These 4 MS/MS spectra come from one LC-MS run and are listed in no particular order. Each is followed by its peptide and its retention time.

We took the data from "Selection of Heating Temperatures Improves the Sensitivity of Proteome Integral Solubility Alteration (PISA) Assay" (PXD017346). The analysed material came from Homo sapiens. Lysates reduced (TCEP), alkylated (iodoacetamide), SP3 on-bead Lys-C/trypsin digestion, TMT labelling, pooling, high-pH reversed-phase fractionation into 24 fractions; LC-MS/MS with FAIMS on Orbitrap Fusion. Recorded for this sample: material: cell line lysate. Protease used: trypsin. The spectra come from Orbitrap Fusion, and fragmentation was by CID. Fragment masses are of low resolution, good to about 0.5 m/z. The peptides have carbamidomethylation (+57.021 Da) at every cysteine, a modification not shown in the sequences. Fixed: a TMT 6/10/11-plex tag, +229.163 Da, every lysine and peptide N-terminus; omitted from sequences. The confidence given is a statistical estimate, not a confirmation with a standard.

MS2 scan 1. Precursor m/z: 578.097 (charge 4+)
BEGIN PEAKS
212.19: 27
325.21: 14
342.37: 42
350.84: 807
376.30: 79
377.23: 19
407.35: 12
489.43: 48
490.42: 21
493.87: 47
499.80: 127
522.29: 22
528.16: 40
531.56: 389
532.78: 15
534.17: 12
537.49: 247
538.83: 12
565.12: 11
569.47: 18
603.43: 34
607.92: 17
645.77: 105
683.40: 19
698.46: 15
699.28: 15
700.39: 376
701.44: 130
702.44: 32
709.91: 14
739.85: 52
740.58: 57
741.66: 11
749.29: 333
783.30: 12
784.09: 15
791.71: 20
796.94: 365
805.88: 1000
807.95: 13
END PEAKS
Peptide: FILHEALVENTIPNIK [secure]
Assigned peaks:
- y1, 376.30
- y2, 489.43
- y4, 700.39
- y4++, 350.84
- b4, 740.58
- b11++, 749.29
- b12++, 805.88
- b11-H2O++, 739.85
- b12-H2O++ or b12-NH3++, 796.94
- y4 M+1, 701.44
- b4 M+1, 741.66
RT: 44.9 min

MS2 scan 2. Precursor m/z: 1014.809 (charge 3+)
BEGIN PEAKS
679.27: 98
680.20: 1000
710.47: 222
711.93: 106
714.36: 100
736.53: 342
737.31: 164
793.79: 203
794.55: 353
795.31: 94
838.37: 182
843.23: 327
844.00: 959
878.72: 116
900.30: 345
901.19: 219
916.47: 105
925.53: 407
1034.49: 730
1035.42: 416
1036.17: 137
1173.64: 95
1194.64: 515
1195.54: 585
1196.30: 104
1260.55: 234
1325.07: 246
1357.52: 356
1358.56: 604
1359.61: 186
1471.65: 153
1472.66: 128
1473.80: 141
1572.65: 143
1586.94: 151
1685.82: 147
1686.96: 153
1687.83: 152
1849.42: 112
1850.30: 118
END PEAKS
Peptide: SSYFWLCNALDVYCPVQWEYGR [secure]
Assigned peaks:
- y5, 710.47
- y6, 838.37
- y8, 1034.49
- y9, 1194.64
- y10, 1357.52
- y10++, 679.27
- y14++, 878.72
- b4, 714.36
- b5, 900.30
- b7, 1173.64
- b9, 1358.56
- b10, 1471.65
- b10++, 736.53
- b11, 1586.94
- b11++, 793.79
- b12, 1685.82
- b18++, 1260.55
- b19++, 1325.07
- y13++ or b12++, 843.23
- b5 M+1, 901.19
- y8 M+1, 1035.42
- b9 M+1, 1359.61
- b10 M+1, 1472.66
- b12 M+1, 1686.96
RT: 69.2 min

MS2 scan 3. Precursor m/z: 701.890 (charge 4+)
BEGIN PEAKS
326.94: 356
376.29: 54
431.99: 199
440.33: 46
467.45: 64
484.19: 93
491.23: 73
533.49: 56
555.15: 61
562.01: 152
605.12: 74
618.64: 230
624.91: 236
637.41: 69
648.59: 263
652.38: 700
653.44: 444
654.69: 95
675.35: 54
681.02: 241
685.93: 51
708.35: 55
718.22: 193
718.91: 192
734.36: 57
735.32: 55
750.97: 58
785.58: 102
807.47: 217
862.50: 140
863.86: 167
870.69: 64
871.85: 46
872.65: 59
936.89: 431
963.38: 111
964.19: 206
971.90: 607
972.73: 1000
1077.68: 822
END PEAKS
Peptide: VLPNPEGEGLPHCLEAPLPAVLPR [secure]
Assigned peaks:
- y4, 484.19
- y5, 555.15
- y6, 652.38
- y6++, 326.94
- y8, 862.50
- y8++, 431.99
- y14++, 785.58
- y16++, 870.69
- y19+++, 685.93
- y20+++, 718.22
- b15++, 936.89
- b16++, 971.90
- y15+++ or b9++, 562.01
RT: 51.6 min

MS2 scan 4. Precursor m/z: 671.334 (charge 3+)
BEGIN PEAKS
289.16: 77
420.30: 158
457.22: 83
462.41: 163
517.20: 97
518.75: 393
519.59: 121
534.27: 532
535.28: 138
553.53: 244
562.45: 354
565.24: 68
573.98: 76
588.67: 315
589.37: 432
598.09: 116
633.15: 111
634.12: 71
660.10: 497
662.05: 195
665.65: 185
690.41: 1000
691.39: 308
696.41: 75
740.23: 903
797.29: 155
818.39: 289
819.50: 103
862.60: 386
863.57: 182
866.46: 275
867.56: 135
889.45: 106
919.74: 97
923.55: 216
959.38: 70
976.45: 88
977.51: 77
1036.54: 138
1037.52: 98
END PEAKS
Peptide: DGYMGIGLSAQGVNMNR [secure]
Assigned peaks:
- y2, 289.16
- y3, 420.30
- y4, 534.27
- y6, 690.41
- y7, 818.39
- y8, 889.45
- y9, 976.45
- y11++, 573.98
- b3, 565.24
- b4, 696.41
- b6, 866.46
- b7, 923.55
- b7++, 462.41
- b8, 1036.54
- b8++, 518.75
- b9++, 562.45
- b10++, 598.09
- b11++, 662.05
- b13++, 740.23
- b15++, 862.60
- b16++, 919.74
- y4-NH3, 517.20
- y9-NH3, 959.38
- b9-H2O++, 553.53
- prec-H2O+++, 665.65
- y4 M+1, 535.28
- y6 M+1, 691.39
- y7 M+1, 819.50
- b6 M+1, 867.56
- b8 M+1, 1037.52
RT: 26.0 min